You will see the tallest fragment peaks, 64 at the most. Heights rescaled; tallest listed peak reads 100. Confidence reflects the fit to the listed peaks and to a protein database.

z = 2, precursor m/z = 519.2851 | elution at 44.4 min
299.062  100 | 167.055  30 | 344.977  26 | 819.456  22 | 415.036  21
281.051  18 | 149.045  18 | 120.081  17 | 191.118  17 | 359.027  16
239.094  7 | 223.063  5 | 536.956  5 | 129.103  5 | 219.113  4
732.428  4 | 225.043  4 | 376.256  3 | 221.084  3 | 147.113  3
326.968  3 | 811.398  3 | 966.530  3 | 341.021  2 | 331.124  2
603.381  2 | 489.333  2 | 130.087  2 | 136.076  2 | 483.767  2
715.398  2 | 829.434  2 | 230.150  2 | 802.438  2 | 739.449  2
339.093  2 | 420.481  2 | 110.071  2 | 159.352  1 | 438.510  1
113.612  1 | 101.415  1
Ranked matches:
#1 AFSENITKK, 99%
Calculated mass: 1036.5553 Da
Backbone bonds with an ion: 7 of 8
Protein: Ferrochelatase, mitochondrial (HEM15, P16622)
Protein's organism: Saccharomyces cerevisiae
Precursor neutral mass: 1036.556 Da
Order taken from the database: T7-K8
What each peak is: {"y1 +K": 147.113, "y3 +TK": 376.256, "y4 +I": 489.333, "y5 +N": 603.381, "y6 +E": 732.428, "y7 +S": 819.456, "y8 +F": 966.530, "y8²⁺": 483.767, "b2 +AF": 219.113, "y1-H2O": 129.103, "y1-NH3": 130.087, "y6-NH3": 715.398, "y7-NH3": 802.438, "a2": 191.118, "internal SEN": 331.124, "imm F": 120.081}

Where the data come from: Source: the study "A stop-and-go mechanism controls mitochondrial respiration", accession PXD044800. The sample is from Saccharomyces cerevisiae. Protease: trypsin. The spectra were recorded on Orbitrap Exploris 480.